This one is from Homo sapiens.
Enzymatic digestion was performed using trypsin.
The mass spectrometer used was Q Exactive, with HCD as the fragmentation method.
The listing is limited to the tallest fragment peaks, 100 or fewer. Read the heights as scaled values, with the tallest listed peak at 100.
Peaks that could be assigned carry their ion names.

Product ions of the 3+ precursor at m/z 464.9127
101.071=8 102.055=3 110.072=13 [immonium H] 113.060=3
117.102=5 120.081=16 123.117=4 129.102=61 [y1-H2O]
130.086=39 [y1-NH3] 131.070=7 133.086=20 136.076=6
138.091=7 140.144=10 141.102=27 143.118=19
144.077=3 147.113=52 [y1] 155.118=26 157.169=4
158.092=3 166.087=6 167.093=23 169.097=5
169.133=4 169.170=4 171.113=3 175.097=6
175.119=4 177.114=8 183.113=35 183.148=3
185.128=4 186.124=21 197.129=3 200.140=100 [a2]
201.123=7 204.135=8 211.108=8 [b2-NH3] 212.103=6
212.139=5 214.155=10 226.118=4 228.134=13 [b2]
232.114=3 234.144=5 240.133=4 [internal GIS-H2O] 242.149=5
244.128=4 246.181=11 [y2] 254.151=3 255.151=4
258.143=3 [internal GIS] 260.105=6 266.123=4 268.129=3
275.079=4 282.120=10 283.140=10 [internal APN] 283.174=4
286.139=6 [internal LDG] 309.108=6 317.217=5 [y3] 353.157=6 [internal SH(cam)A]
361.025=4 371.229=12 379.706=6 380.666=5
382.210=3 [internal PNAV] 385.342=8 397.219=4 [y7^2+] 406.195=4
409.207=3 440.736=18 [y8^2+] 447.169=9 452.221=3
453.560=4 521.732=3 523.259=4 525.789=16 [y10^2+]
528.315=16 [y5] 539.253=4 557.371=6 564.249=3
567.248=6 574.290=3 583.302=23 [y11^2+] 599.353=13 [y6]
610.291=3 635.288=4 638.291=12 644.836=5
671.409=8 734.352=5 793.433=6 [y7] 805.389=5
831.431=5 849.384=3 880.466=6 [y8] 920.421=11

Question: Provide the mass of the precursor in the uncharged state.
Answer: A neutral mass of 1391.716 Da follows from (m/z − 1.00728) × 3.

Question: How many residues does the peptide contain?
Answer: 13 residues.

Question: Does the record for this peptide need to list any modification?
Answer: Yes, carbamidomethylation on H7.

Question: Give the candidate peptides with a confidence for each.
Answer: NLDGISH(cam)APNAVK, 0.90